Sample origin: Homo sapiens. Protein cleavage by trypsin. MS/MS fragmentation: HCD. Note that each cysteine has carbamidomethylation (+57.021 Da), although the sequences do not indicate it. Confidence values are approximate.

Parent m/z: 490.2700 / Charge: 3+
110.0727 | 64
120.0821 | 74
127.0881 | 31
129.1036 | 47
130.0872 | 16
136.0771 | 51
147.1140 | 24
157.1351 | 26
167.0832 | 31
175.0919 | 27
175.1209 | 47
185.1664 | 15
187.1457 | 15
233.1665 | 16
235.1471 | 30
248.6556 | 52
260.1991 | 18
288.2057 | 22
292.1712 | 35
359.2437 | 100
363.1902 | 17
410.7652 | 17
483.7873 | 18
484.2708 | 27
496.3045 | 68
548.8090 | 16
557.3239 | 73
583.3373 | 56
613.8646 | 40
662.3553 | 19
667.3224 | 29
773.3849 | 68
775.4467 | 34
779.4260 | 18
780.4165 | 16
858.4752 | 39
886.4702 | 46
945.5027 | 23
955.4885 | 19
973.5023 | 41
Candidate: (-17.03)-QMIFRGGLSHALR, probability 99%
Modified residues: cyclisation to pyroglutamate on the N-terminus; Formula: C65H105N21O16S; Monoisotopic mass: 1467.7769 Da; Precursor mass error: +7.7 ppm; Protein: TBC1 domain family member 15 (TBC1D15, Q8TC07); Residues: 340-352; Species: Homo sapiens
Assigned peaks: [(110.07, "immonium H"), (120.08, "immonium F"), (175.12, "y1"), (248.66, "y4++"), (288.21, "y2"), (292.17, "y5++"), (359.24, "y3"), (483.79, "y9++"), (484.27, "precursor-H2O+++"), (496.30, "y4"), (548.81, "y10-NH3++"), (557.32, "y10++"), (583.34, "y5"), (613.86, "y11++"), (773.38, "b7"), (858.48, "a8"), (886.47, "b8"), (945.50, "a9"), (955.49, "b9-H2O"), (973.50, "b9")]